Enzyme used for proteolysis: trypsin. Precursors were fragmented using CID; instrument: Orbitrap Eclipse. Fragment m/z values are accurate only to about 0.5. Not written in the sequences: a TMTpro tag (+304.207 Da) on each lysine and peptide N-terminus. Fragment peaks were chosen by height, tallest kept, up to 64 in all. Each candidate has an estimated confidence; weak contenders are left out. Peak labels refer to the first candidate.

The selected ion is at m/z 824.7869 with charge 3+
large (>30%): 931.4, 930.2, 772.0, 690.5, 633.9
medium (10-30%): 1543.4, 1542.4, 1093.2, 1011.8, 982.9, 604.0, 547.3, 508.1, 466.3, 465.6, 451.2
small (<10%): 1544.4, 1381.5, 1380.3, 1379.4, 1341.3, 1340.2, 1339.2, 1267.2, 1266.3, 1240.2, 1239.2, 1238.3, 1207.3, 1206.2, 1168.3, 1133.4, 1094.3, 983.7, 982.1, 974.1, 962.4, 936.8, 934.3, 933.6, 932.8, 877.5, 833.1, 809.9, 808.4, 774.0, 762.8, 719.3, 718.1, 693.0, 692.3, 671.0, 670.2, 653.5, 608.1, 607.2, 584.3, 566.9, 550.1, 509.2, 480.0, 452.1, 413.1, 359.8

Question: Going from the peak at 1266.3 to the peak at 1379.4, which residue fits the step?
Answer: It works out to 113.1, which fits leucine or isoleucine (L/I) (residue mass 113.1).

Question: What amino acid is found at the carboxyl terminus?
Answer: K (lysine).

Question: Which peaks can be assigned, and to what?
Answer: y1+ (451.2), y1+ isotope (452.1), y6++ (465.6), y7++ (547.3), y2+ (550.1), b8++ (584.3), y8++ or y3-NH3+ (604.0), b9++ (633.9), b10++ (690.5), y4+ (718.1), y4+ isotope (719.3), b11++ (772.0), y6+ (930.2), y6+ isotope (931.4), b16++ (1011.8), y7+ (1093.2), y7+ isotope (1094.3), b9+ (1266.3), b10+ (1379.4), b11+ (1542.4)

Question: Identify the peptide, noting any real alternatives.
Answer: SGLTPEDYVIYPDPAVK
Match confidence: confident, 99%

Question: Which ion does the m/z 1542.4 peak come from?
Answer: m/z 1542.4 is due to b11+, that is, the first 11 residues (SGLTPEDYVIY), charge 1+.